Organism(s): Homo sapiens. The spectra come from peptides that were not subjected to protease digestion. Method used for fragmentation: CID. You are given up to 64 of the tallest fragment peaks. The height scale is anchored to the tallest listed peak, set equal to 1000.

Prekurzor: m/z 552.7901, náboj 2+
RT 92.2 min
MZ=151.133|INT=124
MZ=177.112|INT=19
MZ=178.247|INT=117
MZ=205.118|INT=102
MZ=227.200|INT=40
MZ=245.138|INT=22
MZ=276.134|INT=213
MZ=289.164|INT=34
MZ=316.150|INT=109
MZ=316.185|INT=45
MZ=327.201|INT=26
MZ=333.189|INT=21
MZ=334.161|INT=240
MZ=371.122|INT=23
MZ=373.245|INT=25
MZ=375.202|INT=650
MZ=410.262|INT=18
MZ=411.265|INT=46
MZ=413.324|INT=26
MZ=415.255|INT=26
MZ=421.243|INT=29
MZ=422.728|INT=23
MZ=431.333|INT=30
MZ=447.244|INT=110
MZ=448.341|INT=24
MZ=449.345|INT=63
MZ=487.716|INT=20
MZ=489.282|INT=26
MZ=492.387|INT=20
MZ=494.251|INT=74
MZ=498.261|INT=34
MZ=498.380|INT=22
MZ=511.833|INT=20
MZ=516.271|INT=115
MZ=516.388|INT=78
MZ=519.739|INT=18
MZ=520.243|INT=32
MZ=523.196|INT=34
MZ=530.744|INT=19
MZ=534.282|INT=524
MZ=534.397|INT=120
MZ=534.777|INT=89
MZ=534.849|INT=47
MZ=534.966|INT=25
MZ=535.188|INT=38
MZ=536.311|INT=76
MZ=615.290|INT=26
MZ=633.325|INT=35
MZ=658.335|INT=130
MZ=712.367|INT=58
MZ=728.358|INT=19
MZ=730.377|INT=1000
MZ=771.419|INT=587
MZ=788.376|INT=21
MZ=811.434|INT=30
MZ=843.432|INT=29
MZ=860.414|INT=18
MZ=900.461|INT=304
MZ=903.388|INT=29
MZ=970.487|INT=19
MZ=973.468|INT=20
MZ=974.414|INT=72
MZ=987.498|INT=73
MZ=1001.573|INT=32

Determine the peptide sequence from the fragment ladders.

The 2+ precursor ion, m/z 552.7901, has neutral mass 1103.566 Da.

With water plus a proton (19.018) as the starting point, the y ladder from the C-terminus reads:
y2 205.118: +186.100 = tentatively S + V, order unknown
y3 334.161: +129.043 = E
y4 447.244: +113.083 = L/I
y5 633.325: +186.081 = W
y6 730.377: +97.052 = P
Mass difference, last y ion to MH+: 374.20 = a stretch of undetermined residues

b-ion series, N-terminus onward, starting at 1.007 (a proton):
b2 276.134: +275.127 = tentatively F + Q, or K + M(+15.99), order unknown
b3 375.202: +99.068 = V
b5 658.335: +283.133 = tentatively P + W, order unknown
b6 771.419: +113.084 = L/I
b7 900.461: +129.042 = E
b8 987.498: +87.037 = S
Last b ion to whole peptide (MH+, less water): 99.06 = V

Combined: (275.127 Da)VPWLESV. These steps give only the mass of each gap. Leu and Ile weigh the same, so both are written L.

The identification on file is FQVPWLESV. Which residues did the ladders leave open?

- FQ: calculated 275.127, observed 275.127
The whole peptide comes to 1103.565 Da, against 1103.566 measured.

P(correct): 99%
Marked peaks: 205.118 y2 +SV | 334.161 y3 +E | 447.244 y4 +L | 633.325 y5 +W | 730.377 y6 +P | 276.134 b2 +FQ | 375.202 b3 +V | 658.335 b5 +PW | 771.419 b6 +L | 900.461 b7 +E | 987.498 b8 +S | 316.150 y3-H2O | 712.367 y6-H2O | 811.434 y7-H2O